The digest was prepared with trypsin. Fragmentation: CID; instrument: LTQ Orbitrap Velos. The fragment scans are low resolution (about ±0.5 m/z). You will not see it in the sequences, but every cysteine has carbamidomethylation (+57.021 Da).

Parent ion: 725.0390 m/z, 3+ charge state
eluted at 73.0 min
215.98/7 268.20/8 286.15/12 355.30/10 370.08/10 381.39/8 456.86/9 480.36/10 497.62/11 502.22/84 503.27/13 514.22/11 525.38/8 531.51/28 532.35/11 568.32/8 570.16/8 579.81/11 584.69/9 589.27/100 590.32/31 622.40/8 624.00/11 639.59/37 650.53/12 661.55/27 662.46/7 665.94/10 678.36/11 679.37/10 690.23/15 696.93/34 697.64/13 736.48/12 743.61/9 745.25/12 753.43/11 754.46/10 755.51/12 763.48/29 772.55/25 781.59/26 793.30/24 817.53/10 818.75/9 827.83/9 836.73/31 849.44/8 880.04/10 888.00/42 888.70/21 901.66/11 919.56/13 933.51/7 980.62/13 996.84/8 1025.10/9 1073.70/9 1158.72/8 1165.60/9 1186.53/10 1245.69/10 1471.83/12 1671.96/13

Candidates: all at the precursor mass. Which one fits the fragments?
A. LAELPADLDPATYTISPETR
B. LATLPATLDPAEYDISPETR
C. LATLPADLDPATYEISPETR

LATLPATLDPAEYDISPETR, option B. Ion types: b and y; matched: 5 for A, 12 for B and 8 for C.

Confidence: 0.99
Fragment assignments:
502.22: y4+
589.27: y5+
817.53: y7+
980.62: y8+
639.59: y11++
696.93: y12++
753.43: y13++
888.00: y16++
286.15: b3+
781.59: b8+
497.62: b10++
1471.83: b14+
736.48: b14++
793.30: b15++
1671.96: b16+
836.73: b16++
268.20: b3-H2O+
381.39: b4-H2O+
650.53: b7-H2O+
763.48: b8-H2O+
503.27: y4+ M+1
590.32: y5+ M+1